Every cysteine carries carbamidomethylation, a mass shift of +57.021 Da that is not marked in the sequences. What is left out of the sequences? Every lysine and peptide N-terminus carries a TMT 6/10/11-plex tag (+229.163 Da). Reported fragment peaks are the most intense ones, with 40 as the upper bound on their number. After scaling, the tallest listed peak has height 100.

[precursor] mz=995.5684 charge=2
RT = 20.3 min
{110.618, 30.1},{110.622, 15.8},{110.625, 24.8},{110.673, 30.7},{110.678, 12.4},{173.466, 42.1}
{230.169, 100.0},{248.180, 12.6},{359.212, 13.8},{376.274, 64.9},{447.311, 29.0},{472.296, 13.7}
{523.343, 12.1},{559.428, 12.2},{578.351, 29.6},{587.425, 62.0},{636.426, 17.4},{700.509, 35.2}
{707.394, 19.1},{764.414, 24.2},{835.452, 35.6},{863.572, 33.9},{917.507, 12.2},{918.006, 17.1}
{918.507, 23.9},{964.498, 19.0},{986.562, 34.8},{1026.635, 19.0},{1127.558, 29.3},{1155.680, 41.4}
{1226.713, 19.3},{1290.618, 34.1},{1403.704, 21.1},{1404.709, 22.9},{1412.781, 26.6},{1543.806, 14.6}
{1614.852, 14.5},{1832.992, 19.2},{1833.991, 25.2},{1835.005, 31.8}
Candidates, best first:
1. KLYYEAGEMAK	very high, 99%
Chemical formula: C83[13C]12H151N16[15N]3O24S | Calculated monoisotopic mass: 1989.1214 Da | Cleavages seen: 10 of 10 | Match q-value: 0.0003 | Source protein: Dihydrolipoamide acetyltransferase component of pyruvate dehydrogenase complex (CTHT_0009610, G0S0D3) | Location: 109-119 | Taxon: Chaetomium thermophilum | Neutral mass: 1989.122 Da
Identified fragments: intact tag 230.169 | y1 376.274 | b1 587.425 | b5 1155.680 | y6 835.452 | b2 700.509 | precursor-H2O 2+ 986.562 | y9 1290.618 | b3 863.572 | y3 578.351 | y8 1127.558 | y2 447.311 | b8 1412.781 | y5 764.414 | y10 iso1 1404.709 | y10 1403.704 | b6 1226.713 | y4 707.394 | y7 964.498 | b4 1026.635 | b9 1543.806 | b10 1614.852 | a1 559.428

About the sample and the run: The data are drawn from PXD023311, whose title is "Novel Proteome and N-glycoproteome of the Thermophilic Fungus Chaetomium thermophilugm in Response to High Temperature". Taxonomy: Thermochaetoides thermophila. Conditions of this sample: strain: CGMCC 3.17990; material: mycelium; medium: CCM medium; time: 3 days growth; temperature: 30, 50 and 55 °C mixed in one TMT set; fraction: 8. Proteins were proteolysed with trypsin. How were the spectra acquired? On Q Exactive Plus, using HCD.